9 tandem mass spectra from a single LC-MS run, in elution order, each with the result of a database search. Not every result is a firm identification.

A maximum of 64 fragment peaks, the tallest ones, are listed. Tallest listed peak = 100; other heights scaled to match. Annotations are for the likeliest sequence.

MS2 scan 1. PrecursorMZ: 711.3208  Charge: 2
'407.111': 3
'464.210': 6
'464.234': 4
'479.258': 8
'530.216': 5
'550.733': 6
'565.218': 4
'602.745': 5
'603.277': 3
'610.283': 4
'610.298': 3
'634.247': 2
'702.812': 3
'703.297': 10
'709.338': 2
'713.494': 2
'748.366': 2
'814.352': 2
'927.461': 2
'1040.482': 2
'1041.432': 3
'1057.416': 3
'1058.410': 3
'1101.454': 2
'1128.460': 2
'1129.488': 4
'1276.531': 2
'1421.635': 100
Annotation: y4 at 479.258; y7 +RYE at 927.461; y7++ at 464.234; y9++ +YE at 610.298; b8 at 1057.416; b9 +A at 1128.460; b5-NH3 at 634.247; precursor-NH3++ at 702.812; precursor at 1421.635
Possible identities:
- SDYERYENAFK: 90%

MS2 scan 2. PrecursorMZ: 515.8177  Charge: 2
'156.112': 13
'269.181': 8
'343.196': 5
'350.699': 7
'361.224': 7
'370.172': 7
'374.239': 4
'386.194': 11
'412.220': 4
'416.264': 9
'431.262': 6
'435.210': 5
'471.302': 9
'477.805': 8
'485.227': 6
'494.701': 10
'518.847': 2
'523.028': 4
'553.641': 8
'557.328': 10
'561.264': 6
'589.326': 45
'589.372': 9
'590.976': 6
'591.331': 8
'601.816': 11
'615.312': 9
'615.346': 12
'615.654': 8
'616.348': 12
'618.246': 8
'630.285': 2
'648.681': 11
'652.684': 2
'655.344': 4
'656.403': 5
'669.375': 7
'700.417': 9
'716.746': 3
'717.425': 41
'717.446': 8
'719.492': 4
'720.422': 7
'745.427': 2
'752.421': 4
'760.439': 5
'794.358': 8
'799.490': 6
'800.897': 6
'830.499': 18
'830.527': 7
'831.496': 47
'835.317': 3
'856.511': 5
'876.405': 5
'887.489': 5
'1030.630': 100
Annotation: y5 at 589.326; y6 +K at 717.425; y7 +L at 830.499; b5 at 557.328; b6 +V at 656.403; b8 +SL at 856.511; y6-NH3++ at 350.699; internal KDV at 343.196
Possible identities:
- SLLKDVSLR: 99%

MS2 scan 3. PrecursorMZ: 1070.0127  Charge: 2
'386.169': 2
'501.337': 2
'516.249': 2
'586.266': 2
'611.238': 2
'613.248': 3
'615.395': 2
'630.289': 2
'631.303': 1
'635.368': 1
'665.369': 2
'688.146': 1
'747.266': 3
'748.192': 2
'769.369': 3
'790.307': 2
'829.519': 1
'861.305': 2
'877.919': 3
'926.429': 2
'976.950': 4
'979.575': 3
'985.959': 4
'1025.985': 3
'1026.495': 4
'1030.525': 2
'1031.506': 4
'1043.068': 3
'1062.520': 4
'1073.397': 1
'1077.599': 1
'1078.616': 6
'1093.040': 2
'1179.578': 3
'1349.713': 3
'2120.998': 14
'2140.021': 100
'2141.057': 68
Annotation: y5 at 501.337; y6 +N at 615.395; y8 +TL at 829.519; y10 +M[+15.9949]T at 1077.599; y13 +SNA at 1349.713; b6 at 516.249; b7 +N at 630.289; b8 +C[+57.0215] at 790.307; y20-NH3++ at 1025.985; b7-NH3 at 613.248; y20-NH3++ isotope at 1026.495
Possible identities:
- AVGSNSNC[+57.0215]SNAM[+15.9949]TTLNAIVAK: 90%

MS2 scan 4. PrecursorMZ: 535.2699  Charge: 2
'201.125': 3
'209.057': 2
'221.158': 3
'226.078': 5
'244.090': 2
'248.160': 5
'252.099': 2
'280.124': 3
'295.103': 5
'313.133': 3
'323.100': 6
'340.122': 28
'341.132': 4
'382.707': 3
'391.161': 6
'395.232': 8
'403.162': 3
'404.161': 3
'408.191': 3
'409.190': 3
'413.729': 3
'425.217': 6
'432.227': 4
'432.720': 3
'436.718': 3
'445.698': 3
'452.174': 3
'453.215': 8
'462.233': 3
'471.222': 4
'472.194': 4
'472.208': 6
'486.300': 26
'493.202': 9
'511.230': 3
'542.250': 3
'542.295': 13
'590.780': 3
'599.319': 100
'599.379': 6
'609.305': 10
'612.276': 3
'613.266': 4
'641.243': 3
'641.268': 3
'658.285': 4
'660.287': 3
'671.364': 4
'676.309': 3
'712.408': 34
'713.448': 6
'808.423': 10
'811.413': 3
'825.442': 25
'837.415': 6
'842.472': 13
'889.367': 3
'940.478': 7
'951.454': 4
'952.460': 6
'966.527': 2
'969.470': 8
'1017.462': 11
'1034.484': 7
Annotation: y2 +TK at 248.160; y3 +F at 395.232; y4 +F at 542.295; y5 +G at 599.319; y6 +L at 712.408; y7++ +N at 413.729; y8 +N at 940.478; b2 +EN at 244.090; b4 +NL at 471.222; y7-H2O at 808.423; y8-NH3++ at 462.233; b2-H2O at 226.078; b3-H2O at 340.122; b4-H2O at 453.215; b6-NH3 at 658.285; internal NLGF at 432.227
Possible identities:
- ENNLGFFTK: 99%

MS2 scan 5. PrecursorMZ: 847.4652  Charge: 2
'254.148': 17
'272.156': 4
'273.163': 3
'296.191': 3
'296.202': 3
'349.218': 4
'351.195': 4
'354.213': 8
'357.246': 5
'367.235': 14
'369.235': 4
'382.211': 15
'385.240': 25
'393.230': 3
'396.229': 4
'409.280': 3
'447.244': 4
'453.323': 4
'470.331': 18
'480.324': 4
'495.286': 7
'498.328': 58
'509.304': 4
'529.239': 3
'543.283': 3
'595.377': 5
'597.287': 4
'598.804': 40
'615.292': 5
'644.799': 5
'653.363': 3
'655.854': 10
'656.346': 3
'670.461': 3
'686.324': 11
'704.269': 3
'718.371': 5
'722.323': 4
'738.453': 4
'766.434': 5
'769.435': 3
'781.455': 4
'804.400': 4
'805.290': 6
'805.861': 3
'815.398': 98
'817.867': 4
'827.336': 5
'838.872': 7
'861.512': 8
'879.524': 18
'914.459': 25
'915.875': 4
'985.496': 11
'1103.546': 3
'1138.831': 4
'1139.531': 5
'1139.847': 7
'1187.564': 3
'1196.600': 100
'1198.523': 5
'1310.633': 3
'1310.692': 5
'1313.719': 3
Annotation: y7 at 815.398; y8 +V at 914.459; b7 at 879.524; b7-H2O at 861.512
Possible identities:
- KHKC[+57.0215]IIVDDEPLAR: 60%

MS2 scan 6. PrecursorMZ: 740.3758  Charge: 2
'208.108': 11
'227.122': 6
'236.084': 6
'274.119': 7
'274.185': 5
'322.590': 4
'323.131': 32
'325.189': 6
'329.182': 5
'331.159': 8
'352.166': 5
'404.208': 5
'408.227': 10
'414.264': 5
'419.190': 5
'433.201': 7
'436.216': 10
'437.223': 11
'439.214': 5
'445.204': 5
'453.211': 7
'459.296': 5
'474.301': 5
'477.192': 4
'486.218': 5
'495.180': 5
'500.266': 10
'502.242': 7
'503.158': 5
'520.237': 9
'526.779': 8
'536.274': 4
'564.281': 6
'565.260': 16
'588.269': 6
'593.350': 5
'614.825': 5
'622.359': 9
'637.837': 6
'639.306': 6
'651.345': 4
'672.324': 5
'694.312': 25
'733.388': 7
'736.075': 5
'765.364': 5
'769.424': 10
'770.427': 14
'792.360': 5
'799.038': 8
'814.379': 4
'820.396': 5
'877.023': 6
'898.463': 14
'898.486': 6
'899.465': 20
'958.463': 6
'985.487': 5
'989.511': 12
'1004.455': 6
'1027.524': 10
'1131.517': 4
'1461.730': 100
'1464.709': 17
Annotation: y4 at 459.296; y5 +Y at 622.359; y6 +F at 769.424; y7 +E at 898.463; y8 +E at 1027.524; b2-H2O at 208.108; b3-NH3 at 323.131; b4-NH3 at 436.216; b5-H2O at 564.281; b5-NH3 at 565.260; b6-NH3 at 694.312; b8-NH3 at 1004.455; b9-H2O at 1131.517; internal PNL at 325.189
Possible identities:
- QPNLEEFYQIAK: 90%

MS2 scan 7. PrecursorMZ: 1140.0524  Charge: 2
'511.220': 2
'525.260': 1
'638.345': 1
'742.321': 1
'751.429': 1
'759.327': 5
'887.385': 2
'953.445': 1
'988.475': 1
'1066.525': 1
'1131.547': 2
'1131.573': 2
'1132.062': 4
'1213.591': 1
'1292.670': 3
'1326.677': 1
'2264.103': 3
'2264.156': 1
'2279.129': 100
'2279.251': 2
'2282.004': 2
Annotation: y8 at 953.445; y9 +L at 1066.525; b6 at 759.327; b7 +Q at 887.385; b10 +VNL at 1213.591; b11 +L at 1326.677; y9-NH3++ at 525.260; b6-NH3 at 742.321; precursor-NH3++ at 1131.547
Possible identities:
- WEDTNIQVNLLDNSQFNTK: 60%

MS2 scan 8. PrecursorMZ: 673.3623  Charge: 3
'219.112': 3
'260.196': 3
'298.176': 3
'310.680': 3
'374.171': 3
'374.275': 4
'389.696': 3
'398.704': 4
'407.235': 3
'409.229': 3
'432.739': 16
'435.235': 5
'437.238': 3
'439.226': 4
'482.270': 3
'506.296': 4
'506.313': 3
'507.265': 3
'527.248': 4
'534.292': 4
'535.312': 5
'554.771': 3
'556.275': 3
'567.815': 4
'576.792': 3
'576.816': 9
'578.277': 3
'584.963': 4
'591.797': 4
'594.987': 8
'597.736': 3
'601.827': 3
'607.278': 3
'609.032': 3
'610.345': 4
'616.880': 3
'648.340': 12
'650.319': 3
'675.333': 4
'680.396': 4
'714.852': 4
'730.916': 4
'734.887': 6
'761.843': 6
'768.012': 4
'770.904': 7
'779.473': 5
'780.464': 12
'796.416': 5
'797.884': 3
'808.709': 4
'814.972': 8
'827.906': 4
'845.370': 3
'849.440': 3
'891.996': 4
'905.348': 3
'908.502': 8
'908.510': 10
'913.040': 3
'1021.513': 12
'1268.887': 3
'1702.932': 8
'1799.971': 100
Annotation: y2 +IK at 260.196; y7 at 779.473; y8 +E at 908.510; y10++ +PF at 576.816; y15 at 1702.932; y16 +P at 1799.971; b2 +AF at 219.112; y10-H2O++ at 567.815; b8-NH3 at 849.440; internal PLS at 298.176; internal PFE at 374.171; internal PLSH at 435.235
Possible identities:
- AFPLSHVNPFESTAFLIK: 90%

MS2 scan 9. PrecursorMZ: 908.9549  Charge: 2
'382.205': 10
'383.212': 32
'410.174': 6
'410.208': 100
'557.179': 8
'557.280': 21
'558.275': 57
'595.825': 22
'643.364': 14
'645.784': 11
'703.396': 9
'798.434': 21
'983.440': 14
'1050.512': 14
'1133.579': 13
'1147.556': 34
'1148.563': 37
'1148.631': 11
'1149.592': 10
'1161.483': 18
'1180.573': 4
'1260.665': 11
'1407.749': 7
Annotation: y6 at 703.396; y9 +SEM at 1050.512; y10 +P at 1147.556; y11 +I at 1260.665; y12 +F at 1407.749; b4 at 410.208; b5 +F at 557.280; y10 isotope at 1148.563
Possible identities:
- [-17.0265]-QNAIFIPSEMITNDIK: 90%

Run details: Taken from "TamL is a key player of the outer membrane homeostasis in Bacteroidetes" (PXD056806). This sample is of Flavobacterium johnsoniae origin. Proteins were proteolysed with trypsin. Instrument of acquisition: timsTOF Pro.